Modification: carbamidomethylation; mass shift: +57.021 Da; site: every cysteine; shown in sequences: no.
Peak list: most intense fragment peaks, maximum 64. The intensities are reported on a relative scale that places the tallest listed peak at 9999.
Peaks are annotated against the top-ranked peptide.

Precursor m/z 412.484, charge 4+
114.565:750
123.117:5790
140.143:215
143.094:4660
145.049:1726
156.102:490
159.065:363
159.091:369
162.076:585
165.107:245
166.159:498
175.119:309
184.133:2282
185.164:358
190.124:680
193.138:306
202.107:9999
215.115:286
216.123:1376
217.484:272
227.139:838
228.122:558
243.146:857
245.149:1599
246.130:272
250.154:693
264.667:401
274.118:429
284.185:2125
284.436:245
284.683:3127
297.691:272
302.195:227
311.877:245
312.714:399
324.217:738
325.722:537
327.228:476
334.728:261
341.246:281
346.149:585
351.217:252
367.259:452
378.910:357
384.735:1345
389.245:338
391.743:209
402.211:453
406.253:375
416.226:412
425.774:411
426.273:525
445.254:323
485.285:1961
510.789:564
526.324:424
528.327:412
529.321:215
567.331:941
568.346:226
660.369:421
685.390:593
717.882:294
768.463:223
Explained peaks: 567.331 -> y(9)(2+) | 510.789 -> y(8)(2+) | 660.369 -> y(10)(2+) | 159.091 -> imm W | 185.164 -> a(2) | 389.245 -> y(6)(2+) | 445.254 -> y(7)-NH3(2+) | 175.119 -> y(1) | 717.882 -> y(11)(2+)
Call: VLDWLNEHRLPVR 90%
PTMs: none
Elemental formula: C75H119N23O19
Calculated monoisotopic mass: 1645.9053 Da
Bonds covered: 6 of 12
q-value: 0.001

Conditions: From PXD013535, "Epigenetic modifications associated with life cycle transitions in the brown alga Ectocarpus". This sample is of Ectocarpus siliculosus origin. Histones acid-extracted from isolated nuclei, TCA-precipitated, separated on 14% SDS-PAGE; bands excised and digested with trypsin/LysC (or chymotrypsin, ArgC, elastase); nanoLC-MS/MS on Q Exactive HF-X or TripleTOF 6600, Mascot search. Experimental condition: strain: Ec32; material: histones from isolated nuclei; extract: acid-extracted histones, SDS-PAGE gel band, protease digest. Protease: trypsin. For these measurements the instrument was Q Exactive HF-X and fragmentation was done by HCD.